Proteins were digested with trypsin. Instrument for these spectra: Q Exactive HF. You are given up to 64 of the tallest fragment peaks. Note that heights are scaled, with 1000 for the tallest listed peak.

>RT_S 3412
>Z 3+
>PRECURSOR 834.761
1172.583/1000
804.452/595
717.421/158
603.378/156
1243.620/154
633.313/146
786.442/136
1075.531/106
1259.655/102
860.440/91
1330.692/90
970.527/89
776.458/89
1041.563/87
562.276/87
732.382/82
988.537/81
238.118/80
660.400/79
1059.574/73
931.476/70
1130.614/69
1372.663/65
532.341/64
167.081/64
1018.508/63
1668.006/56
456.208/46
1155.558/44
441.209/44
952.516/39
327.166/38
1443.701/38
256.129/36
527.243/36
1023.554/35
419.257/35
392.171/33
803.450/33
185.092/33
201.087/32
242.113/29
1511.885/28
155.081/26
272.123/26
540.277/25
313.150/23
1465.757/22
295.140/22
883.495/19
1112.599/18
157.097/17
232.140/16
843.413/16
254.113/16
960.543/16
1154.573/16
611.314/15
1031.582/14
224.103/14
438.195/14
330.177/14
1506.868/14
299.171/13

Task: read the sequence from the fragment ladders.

Converting the precursor at m/z 834.761 (3+) to neutral mass gives 2501.261 Da.

y series, C-terminal end first, starting from the mass of water plus a proton (19.018):
y2 232.140: +213.122 = tentatively G + R, or N + V, order unknown
y3 392.171: +160.031 = C(+57.02)
y5 562.276: +170.105 = tentatively A + V, or G + L/I, order unknown
y6 633.313: +71.037 = A
y7 732.382: +99.069 = V
y8 860.440: +128.058 = Q
y9 931.476: +71.036 = A
y10 1018.508: +87.032 = S
y11 1075.531: +57.023 = G
y12 1172.583: +97.052 = P
y13 1243.620: +71.037 = A
y14 1372.663: +129.043 = E
y15 1443.701: +71.038 = A
The whole peptide (MH+) lies 1058.57 above the last y ion, matching residues not identified by this step

The b ions, taken from the N-terminus, build up from a proton (1.007):
b1 419.257: +418.250 = N with the terminal +304.21
b2 532.341: +113.084 = L/I
b3 603.378: +71.037 = A
b4 660.400: +57.022 = G
b5 717.421: +57.021 = G
b6 804.452: +87.031 = S
b8 988.537: +184.085 = tentatively P + S, order unknown
b9 1059.574: +71.037 = A
b10 1130.614: +71.040 = A
b11 1259.655: +129.041 = E
b12 1330.692: +71.037 = A

Together the steps give (tmtpro)-NLAGGS[184.085 Da]AAEAPGSAQVA[170.105 Da]C(cam)[213.122 Da], with each open stretch written as its mass. Mass does not tell L from I, so L stands for either.

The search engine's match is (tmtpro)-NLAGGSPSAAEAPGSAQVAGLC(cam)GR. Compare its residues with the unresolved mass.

- PS: calculated 184.085, observed 184.085
- GL: calculated 170.106, observed 170.105
- GR: calculated 213.123, observed 213.122
Peptide mass: 2501.262 Da (calculated).

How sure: confident
Peaks accounted for: 232.14 is y2; 392.17 is y3; 562.28 is y5; 633.31 is y6; 732.38 is y7; 860.44 is y8; 931.48 is y9; 1018.51 is y10; 1075.53 is y11; 1172.58 is y12; 1243.62 is y13; 1372.66 is y14; 1443.70 is y15; 419.26 is b1; 532.34 is b2; 603.38 is b3; 660.40 is b4; 717.42 is b5; 804.45 is b6; 988.54 is b8; 1059.57 is b9; 1130.61 is b10; 1259.66 is b11; 1330.69 is b12; 843.41 is y8-NH3; 1154.57 is y12-H2O; 1155.56 is y12-NH3; 786.44 is b6-H2O; 883.50 is b7-H2O; 970.53 is b8-H2O; 1041.56 is b9-H2O; 1112.60 is b10-H2O; 776.46 is a6; 960.54 is a8; 1031.58 is a9; 155.08 is internal PG; 157.10 is internal SP-CO; 167.08 is internal SP-H2O; 185.09 is internal SP; 201.09 is internal AE; 224.10 is internal GSP-H2O; 238.12 is internal PSA-H2O; 242.11 is internal GSP; 254.11 is internal SPS-H2O; 256.13 is internal PSA; 272.12 is internal SPS; 299.17 is internal AQV; 313.15 is internal APGS; 327.17 is internal PSAA; 441.21 is internal PGSAQ; 456.21 is internal PSAAE; 527.24 is internal PSAAEA; 540.28 is internal PGSAQV